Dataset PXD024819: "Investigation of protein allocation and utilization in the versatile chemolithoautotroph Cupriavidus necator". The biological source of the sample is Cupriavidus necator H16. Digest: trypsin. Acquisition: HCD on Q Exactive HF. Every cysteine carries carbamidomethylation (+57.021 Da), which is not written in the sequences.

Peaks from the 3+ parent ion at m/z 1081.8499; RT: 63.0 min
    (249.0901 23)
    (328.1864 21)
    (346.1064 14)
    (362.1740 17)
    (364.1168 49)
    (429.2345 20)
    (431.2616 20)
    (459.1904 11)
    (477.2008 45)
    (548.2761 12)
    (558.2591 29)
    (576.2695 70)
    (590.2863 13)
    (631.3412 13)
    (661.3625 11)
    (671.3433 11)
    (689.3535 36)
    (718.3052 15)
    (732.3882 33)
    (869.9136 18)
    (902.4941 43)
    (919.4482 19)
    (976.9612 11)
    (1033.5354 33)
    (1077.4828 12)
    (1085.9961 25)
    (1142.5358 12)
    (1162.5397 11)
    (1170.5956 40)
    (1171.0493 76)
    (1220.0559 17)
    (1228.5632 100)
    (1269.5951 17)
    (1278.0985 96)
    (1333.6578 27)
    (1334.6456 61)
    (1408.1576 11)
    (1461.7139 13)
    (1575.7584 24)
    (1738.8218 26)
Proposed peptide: LVDTM(ox)IVDGLW(diox)DVYNQYHMGITAENVAK
Confidence: possible, 45%
Alternative assignments: LVDTM(ox)LVDGLW(diox)DVYNQYHMGITAENVAK (possible, 45%)
The I/L forms fit the peaks equally well.
Measured neutral mass: 3242.528 Da
Fragment ions for the leading candidate: 249.0901 int TM(ox) | 328.1864 b3 | 346.1064 int DTM(ox)-H2O | 362.1740 int TM(ox)I | 364.1168 int DTM(ox) | 429.2345 b4 | 431.2616 y4 | 477.2008 int DTM(ox)I | 548.2761 a5 | 558.2591 b5-H2O | 576.2695 b5 | 631.3412 y6 | 661.3625 a6 | 671.3433 b6-H2O | 689.3535 b6 | 732.3882 y7 | 869.9136 y15^2 | 902.4941 y9 | 919.4482 y16^2 | 976.9612 y17^2 | 1033.5354 y10 | 1077.4828 y18-NH3^2 | 1085.9961 y18^2 | 1142.5358 y19^2 | 1170.5956 y11 | 1171.0493 y20^2 | 1220.0559 y21-NH3^2 | 1228.5632 y21^2 | 1269.5951 y22-NH3^2 | 1278.0985 y22^2 | 1333.6578 y12 | 1334.6456 y23^2 | 1408.1576 y24^2 | 1461.7139 y13 | 1575.7584 y14 | 1738.8218 y15